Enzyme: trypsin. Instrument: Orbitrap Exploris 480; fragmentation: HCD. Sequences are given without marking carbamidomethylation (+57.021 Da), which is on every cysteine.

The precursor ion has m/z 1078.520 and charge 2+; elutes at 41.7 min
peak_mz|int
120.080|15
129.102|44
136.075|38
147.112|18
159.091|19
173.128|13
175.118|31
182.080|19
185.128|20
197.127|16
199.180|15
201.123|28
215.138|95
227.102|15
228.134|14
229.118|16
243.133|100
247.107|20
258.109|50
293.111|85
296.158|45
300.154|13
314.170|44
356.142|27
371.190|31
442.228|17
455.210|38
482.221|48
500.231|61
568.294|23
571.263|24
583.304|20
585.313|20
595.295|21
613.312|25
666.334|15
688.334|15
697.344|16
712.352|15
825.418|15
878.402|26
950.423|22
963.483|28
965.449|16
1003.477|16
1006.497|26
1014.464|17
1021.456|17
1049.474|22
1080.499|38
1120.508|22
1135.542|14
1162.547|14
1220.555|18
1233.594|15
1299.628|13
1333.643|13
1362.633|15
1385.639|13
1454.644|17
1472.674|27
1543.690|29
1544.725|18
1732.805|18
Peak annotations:
182.08: y1+
878.40: y7+
1006.50: y8+
1135.54: y9+
1385.64: y11+
1472.67: y12+
1543.69: y13+
243.13: b2+
314.17: b3+
500.23: b5+
613.31: b6+
1021.46: b10+
688.33: b13++
1732.81: b16+
293.11: y2-H2O+
1454.64: y12-H2O+
296.16: b3-H2O+
482.22: b5-H2O+
595.30: b6-H2O+
666.33: b7-H2O+
1003.48: b10-H2O+
215.14: a2+
185.13: int IA
201.12: int DI-CO
227.10: int PE
229.12: int DI
258.11: int AAD
300.15: int ADI
356.14: int PEE
371.19: int IAAD
455.21: int PEEV
568.29: int PEEVI
136.08: Imm-Y
Proposed peptide: EIAADIASSYEKPEEVIEY
P(correct): 0.99
Modified residues: none
Calculated mass: 2155.0209 Da
Explained intensity: 64%
Termini: one end was not made by the enzyme
Residues the ladder does not order: E1-I2, A4-D5, S9-Y10, E14-V16, I17-E18